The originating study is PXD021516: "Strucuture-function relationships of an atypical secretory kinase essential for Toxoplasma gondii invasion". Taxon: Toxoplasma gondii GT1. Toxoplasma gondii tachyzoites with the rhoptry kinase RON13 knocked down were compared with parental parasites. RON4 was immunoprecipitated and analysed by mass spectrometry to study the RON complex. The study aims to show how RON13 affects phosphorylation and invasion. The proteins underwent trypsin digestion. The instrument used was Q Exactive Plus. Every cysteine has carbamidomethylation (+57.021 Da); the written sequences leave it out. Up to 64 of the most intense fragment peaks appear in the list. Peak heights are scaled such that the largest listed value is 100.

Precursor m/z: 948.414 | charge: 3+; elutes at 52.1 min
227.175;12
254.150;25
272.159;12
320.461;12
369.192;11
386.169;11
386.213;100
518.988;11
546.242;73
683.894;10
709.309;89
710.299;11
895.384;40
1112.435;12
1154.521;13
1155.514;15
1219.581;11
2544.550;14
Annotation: 386.21: y(4); 709.31: y(6); 546.24: y(5); 895.38: y(7); 254.15: b(3)-H2O; 272.16: b(3); 227.18: int. LL; 369.19: y(4)-NH3
Proposed peptide: ASLLYSVYAECASNCGTTWYCPGGR
Reliability: 90%
Theoretical neutral mass: 2842.2149 Da
Share of listed intensity explained: 75%
Bond coverage: 5 of 24
Observed mass: 2842.220 Da
Order not shown by the fragments: A1-L3, L4-T18, P22-R25